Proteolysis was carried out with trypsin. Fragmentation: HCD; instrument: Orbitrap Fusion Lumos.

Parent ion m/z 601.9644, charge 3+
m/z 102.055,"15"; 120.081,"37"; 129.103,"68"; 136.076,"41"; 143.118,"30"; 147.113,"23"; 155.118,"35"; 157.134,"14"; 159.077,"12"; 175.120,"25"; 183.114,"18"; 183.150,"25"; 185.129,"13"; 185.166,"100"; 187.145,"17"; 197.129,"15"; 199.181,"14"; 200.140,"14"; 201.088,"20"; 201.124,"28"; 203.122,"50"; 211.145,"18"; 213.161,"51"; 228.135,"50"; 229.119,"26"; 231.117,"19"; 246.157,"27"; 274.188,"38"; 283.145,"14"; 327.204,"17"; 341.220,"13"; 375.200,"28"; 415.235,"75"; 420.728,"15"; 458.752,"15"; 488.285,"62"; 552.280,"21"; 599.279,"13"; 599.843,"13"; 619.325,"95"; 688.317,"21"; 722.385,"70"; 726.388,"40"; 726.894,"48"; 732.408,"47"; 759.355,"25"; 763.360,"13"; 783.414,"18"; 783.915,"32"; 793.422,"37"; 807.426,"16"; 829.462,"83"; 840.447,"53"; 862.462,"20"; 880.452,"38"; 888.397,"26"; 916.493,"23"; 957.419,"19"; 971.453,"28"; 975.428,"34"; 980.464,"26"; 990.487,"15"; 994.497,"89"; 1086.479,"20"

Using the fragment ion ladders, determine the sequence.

For precursor m/z 601.9644 and charge 3+: neutral mass 1802.871 Da.

y series, reading in from the C-terminus, initial value water plus a proton (19.018):
y1 175.120: +156.102 = R
y2 246.157: +71.037 = A
y3 375.200: +129.043 = E
y4 488.285: +113.085 = L/I
y5 619.325: +131.040 = M
y6 732.408: +113.083 = L/I
y7 829.462: +97.054 = P
y8 916.493: +87.031 = S
The whole peptide (MH+) lies 887.39 above the last y ion, matching an open gap

b series, N-terminal residue first, counted from a proton (1.007):
b 688.317: +687.310 = an open gap
b 759.355: +71.038 = A
b 888.397: +129.042 = E
b 975.428: +87.031 = S

Putting the steps together: [687.310 Da]AESPLMLEAR. This is not a full sequence. Any L could be I.

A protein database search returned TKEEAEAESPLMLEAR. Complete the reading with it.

TKEEAE accounts for the 687.310 gap (calc. 687.308).
Total: 1802.872 Da calculated, 1802.871 Da from the precursor.

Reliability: 0.99
Assignments: 102.055 = E immonium; 175.120 = y1; 246.157 = y2; 375.200 = y3; 415.235 = y7(2+); 458.752 = y8(2+); 488.285 = y4; 619.325 = y5; 688.317 = b6; 732.408 = y6; 759.355 = b7; 829.462 = y7; 888.397 = b8; 916.493 = y8; 957.419 = b9-H2O; 975.428 = b9